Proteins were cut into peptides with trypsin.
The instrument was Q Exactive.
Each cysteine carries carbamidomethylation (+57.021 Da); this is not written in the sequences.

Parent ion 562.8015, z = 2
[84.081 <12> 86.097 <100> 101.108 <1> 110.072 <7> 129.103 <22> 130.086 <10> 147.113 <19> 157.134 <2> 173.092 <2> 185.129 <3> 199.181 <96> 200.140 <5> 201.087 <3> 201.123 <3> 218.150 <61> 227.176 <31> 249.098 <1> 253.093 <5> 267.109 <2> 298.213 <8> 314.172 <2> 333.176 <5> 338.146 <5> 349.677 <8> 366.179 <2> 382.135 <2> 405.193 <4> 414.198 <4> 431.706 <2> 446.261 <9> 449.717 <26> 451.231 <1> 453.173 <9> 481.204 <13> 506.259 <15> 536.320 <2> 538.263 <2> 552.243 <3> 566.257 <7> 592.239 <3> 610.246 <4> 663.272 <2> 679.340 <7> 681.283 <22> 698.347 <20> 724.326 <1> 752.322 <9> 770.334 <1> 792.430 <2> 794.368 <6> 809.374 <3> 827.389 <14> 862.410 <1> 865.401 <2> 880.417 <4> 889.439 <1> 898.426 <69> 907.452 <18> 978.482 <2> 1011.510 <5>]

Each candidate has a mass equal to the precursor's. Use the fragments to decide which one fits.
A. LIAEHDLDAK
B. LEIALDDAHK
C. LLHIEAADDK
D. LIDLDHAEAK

Answer: A, LIAEHDLDAK. How many b and y ions does each candidate match? 18 for A, 6 for B, 7 for C and 9 for D.

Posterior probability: 99%
Annotation: 86.097 imm(L/I), 199.181 a2, 898.426 y8, 218.150 y2, 227.176 b2, 449.717 y8++, 129.103 y1-H2O, 698.347 y6, 147.113 y1, 907.452 b8, 506.259 y9++, 827.389 y7, 481.204 HDLD internal, 84.081 imm(K-NH3), 130.086 y1-NH3, 453.173 AEHD internal, 446.261 y4, 349.677 y6++, 298.213 b3, 110.072 imm(H), 679.340 b6, 200.140 y2-H2O, 338.146 AEH internal, 253.093 HD internal, 1011.510 y9, 333.176 y3, 414.198 y7++, 405.193 y7-H2O++, 880.417 y8-H2O, 201.123 y2-NH3, 201.087 AE internal, 809.374 y7-H2O, 185.129 IA internal, 382.135 EHD internal, 157.134 IA-CO internal, 792.430 b7, 267.109 EH internal, 366.179 HDL internal, 173.092 AE-CO internal, 978.482 b9, 314.172 IAE internal, 101.108 imm(K), 249.098 EH-H2O internal, 889.439 b8-H2O, 451.231 IAEH internal